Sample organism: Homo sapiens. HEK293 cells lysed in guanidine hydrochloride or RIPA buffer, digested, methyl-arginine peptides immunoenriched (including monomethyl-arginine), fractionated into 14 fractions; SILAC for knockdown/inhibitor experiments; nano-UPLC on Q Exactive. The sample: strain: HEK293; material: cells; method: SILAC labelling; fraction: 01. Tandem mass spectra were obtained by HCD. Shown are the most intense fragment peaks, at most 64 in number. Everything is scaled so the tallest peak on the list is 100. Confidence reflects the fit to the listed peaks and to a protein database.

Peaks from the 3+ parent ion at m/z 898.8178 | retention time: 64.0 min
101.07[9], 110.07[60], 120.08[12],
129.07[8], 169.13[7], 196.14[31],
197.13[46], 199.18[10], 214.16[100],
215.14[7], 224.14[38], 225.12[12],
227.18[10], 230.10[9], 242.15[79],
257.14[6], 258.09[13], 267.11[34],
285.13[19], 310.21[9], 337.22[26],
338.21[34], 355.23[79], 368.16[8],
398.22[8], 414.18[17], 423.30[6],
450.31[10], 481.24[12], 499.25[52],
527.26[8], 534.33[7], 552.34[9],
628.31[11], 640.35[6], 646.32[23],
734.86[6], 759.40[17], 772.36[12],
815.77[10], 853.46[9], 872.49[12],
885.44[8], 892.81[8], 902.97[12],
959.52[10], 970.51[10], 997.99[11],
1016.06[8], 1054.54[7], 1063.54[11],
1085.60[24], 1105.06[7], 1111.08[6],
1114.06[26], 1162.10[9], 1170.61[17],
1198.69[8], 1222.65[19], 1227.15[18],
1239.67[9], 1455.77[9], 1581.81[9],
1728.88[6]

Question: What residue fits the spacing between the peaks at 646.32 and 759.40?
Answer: Observed 113.08, residue mass 113.08, matched to leucine or isoleucine (L/I).

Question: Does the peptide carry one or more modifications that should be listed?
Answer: Yes, it is modified: carbamidomethylation on C13.

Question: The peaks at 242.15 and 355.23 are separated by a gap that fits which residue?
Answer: The gap is 113.08, which matches leucine or isoleucine (L/I), residue mass 113.08.

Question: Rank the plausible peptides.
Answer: QLLLTADDRVNPC[Carbamidomethyl]IGGVILFHETL - 99%

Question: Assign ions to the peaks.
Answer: 101.07 [a1], 110.07 [Imm-H], 120.08 [Imm-F], 199.18 [int LL-CO], 214.16 [a2], 215.14 [y2-H2O], 224.14 [b2-H2O], 225.12 [b2-NH3], 227.18 [int LL], 230.10 [int PC[Carbamidomethyl]-CO], 242.15 [b2], 257.14 [int FH-CO], 258.09 [int PC[Carbamidomethyl]], 267.11 [int HE], 285.13 [int FH], 337.22 [b3-H2O], 338.21 [b3-NH3], 355.23 [b3], 368.16 [int HET], 398.22 [int LFH], 414.18 [int FHE], 450.31 [b4-H2O], 481.24 [y4-H2O], 499.25 [y4], 527.26 [int LFHE], 552.34 [b5-NH3], 628.31 [y5-H2O], 646.32 [y5], 759.40 [y6], 872.49 [y7], 892.81 [prec-H2O+++], 902.97 [b17-H2O++], 959.52 [b18-H2O++], 970.51 [y17++], 1016.06 [b19-H2O++], 1054.54 [y19-H2O++], 1063.54 [y19++], 1085.60 [y10], 1105.06 [y20-H2O++], 1114.06 [y20++], 1162.10 [y21-NH3++], 1170.61 [y21++], 1198.69 [y11], 1222.65 [b11-NH3], 1227.15 [y22++], 1239.67 [b11], 1455.77 [y13]

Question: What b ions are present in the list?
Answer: b2, b3 and b11.